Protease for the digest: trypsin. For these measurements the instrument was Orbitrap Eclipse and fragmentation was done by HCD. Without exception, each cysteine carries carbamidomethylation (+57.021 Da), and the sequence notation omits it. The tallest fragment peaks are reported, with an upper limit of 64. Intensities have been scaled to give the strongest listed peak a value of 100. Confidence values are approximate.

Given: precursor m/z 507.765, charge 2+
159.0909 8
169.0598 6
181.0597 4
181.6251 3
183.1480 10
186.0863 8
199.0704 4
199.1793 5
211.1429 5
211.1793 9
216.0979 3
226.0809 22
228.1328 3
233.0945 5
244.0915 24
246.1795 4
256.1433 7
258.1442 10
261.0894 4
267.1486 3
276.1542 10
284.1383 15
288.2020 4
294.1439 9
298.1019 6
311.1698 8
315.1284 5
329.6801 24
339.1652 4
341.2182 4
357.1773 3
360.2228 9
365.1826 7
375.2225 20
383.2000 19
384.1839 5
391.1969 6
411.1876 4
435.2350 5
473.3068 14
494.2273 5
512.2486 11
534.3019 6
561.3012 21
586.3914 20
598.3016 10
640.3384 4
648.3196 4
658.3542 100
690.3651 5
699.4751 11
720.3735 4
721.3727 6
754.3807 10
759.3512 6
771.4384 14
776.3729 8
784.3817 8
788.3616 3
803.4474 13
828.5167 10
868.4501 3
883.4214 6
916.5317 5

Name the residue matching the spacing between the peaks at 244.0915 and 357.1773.
The step is 113.0858; leucine or isoleucine (L/I) has residue mass 113.0841 and matches it.

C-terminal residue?
K (lysine).

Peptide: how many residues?
It contains 8 residues.

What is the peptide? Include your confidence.
* ENLPWVEK: 99%

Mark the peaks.
| m/z | ion |
|---|---|
| 159.09 | immonium W |
| 183.15 | LP-CO internal |
| 211.14 | LP internal |
| 216.10 | a2 |
| 226.08 | b2-H2O |
| 228.13 | NL internal |
| 244.09 | b2 |
| 256.14 | PW-CO internal |
| 258.14 | y2-H2O |
| 276.15 | y2 |
| 284.14 | PW internal |
| 329.68 | y5^2 |
| 339.17 | b3-H2O |
| 357.18 | b3 |
| 375.22 | y3 |
| 512.25 | PWVE internal |
| 561.30 | y4 |
| 640.34 | y5-H2O |
| 658.35 | y5 |
| 771.44 | y6 |
| 868.45 | y7-NH3 |

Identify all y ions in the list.
y2, y3, y4, y5 and y6.

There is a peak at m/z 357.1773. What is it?
The peak at m/z 357.1773 is the ion b3, which here means the first 3 residues (ENL), charge 1+.

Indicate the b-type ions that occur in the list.
b2 and b3.